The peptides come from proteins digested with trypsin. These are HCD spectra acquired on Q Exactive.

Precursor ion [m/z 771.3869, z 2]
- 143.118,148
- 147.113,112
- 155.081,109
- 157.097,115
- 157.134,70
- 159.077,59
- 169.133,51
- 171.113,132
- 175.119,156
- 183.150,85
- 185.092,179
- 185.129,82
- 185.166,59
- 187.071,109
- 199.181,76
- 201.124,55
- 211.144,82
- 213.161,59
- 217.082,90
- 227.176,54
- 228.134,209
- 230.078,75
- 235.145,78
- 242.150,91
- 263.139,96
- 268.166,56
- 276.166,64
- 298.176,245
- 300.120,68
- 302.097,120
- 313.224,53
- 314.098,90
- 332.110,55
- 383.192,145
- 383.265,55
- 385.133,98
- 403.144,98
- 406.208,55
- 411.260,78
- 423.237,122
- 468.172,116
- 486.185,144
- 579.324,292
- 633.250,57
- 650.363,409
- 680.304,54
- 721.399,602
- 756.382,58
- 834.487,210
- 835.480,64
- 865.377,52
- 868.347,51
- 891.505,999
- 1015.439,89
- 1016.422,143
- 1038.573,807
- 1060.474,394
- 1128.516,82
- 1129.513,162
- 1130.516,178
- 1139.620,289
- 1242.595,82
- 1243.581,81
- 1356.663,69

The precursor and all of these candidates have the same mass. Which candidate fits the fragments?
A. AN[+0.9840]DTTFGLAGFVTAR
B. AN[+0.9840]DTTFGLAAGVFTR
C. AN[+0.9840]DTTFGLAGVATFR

It's B: AN[+0.9840]DTTFGLAAGVFTR. Number of matched b and y ions: 10 for A, 13 for B and 11 for C.

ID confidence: 0.98
Annotation:
175.12  y1
276.17  y2
423.24  y3
579.32  y5
650.36  y6
721.40  y7
834.49  y8
891.51  y9
1038.57  y10
1139.62  y11
187.07  b2
302.10  b3
403.14  b4
406.21  y3-NH3
385.13  b4-H2O
486.19  b5-H2O
633.25  b6-H2O
159.08  a2
143.12  internal-GL-CO
157.10  internal-GV
157.13  internal-LA-CO
171.11  internal-GL
185.13  internal-LA
217.08  internal-DT
228.13  internal-AGV
242.15  internal-GLA
314.10  internal-N[+0.9840]DT-H2O
332.11  internal-N[+0.9840]DT